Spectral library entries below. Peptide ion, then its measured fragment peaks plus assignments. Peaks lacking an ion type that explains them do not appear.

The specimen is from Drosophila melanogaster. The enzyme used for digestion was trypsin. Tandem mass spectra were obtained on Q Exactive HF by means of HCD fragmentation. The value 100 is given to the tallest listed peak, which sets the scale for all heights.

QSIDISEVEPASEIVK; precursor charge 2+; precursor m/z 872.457
129.103 (5) [y1-H2O]
130.086 (6) [y1-NH3]
147.113 (12) [y1]
188.103 (5) [a2]
198.087 (11) [b2-H2O]
199.071 (4) [b2-NH3]
201.124 (8) [int(SI)]
216.099 (15) [b2]
229.119 (6) [int(ID)]
246.182 (6) [y2]
311.172 (13) [b3-H2O]
312.153 (7) [b3-NH3]
316.151 (10) [int(SID)]
329.183 (9) [b3]
359.265 (6) [y3]
385.174 (6) [int(EPAS)]
426.199 (22) [b4-H2O]
427.183 (33) [b4-NH3]
429.235 (5) [int(SIDI)]
444.210 (24) [b4]
488.313 (5) [y4]
498.258 (9) [int(PASEI)]
539.283 (10) [b5-H2O]
540.271 (10) [b5-NH3]
575.339 (8) [y5]
597.328 (10) [int(PASEIV)]
626.324 (4) [b6-H2O]
627.302 (10) [b6-NH3]
743.433 (65) [y7]
755.353 (6) [b7-H2O]
854.458 (15) [y8-H2O]
855.423 (5) [b8-NH3]
863.448 (24) [prec-H2O^2+]
971.544 (37) [y9]
983.472 (10) [b9-H2O]
1082.570 (7) [y10-H2O]
1100.574 (21) [y10]
1169.614 (5) [y11-H2O]
1187.618 (100) [y11]
1300.707 (20) [y12]
1415.726 (30) [y13]
1528.818 (9) [y14]
Assignment confidence: 0.99

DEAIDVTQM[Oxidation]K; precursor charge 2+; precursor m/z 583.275
84.045 (3) [imm(E-H2O)]
84.081 (6) [imm(K-NH3)]
86.097 (18) [imm(L/I)]
88.040 (3) [a1]
102.056 (4) [imm(E)]
129.103 (3) [y1-H2O]
130.087 (3) [y1-NH3]
147.113 (4) [y1]
157.134 (14) [int(AI-CO)]
185.129 (5) [int(AI)]
217.082 (48) [a2]
230.114 (4) [int(TQ)]
230.150 (2) [y2-CH4SO]
245.077 (100) [b2]
294.148 (16) [y2]
300.157 (7) [int(AID)]
316.114 (68) [b3]
358.207 (4) [y3-CH4SO]
401.205 (3) [a4]
404.195 (5) [y3-H2O]
405.184 (6) [y3-NH3]
422.208 (5) [y3]
429.195 (4) [b4]
459.257 (10) [y4-CH4SO]
523.256 (23) [y4]
558.327 (7) [y5-CH4SO]
622.326 (14) [y5]
673.353 (40) [y6-CH4SO]
719.338 (3) [y6-H2O]
720.327 (4) [y6-NH3]
737.352 (60) [y6]
786.437 (21) [y7-CH4SO]
850.440 (23) [y7]
921.471 (18) [y8]
Assignment confidence: 0.99

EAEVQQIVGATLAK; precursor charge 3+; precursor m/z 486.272
101.072 (15) [imm(Q)]
102.056 (8) [a1]
129.066 (9) [int(GA)]
129.103 (6) [y1-H2O]
147.113 (8) [y1]
173.093 (6) [a2]
183.077 (13) [b2-H2O]
201.088 (5) [b2]
201.123 (3) [y2-NH3]
211.107 (4) [int(EV-H2O)]
212.103 (6) [int(GAT-H2O)]
218.150 (16) [y2]
228.134 (10) [int(VQ)]
229.118 (4) [int(EV)]
230.114 (11) [int(GAT)]
257.125 (12) [int(QQ)]
312.120 (16) [b3-H2O]
329.181 (3) [int(VGAT)]
330.132 (16) [b3]
331.235 (9) [y3]
339.168 (9) [int(EVQ-H2O)]
343.198 (8) [int(GATL)]
356.194 (7) [int(VQQ)]
357.180 (3) [int(EVQ)]
411.188 (19) [b4-H2O]
428.216 (5) [int(AEVQ)]
429.198 (13) [b4]
432.282 (11) [y4]
442.269 (7) [y9-NH3^2+]
503.322 (7) [y5]
539.244 (14) [b5-H2O]
542.331 (4) [y6-H2O]
557.260 (14) [b5]
560.342 (100) [y6]
659.411 (96) [y7]
667.301 (14) [b6-H2O]
685.315 (23) [b6]
772.497 (18) [y8]
798.399 (4) [b7]
Assignment confidence: 0.99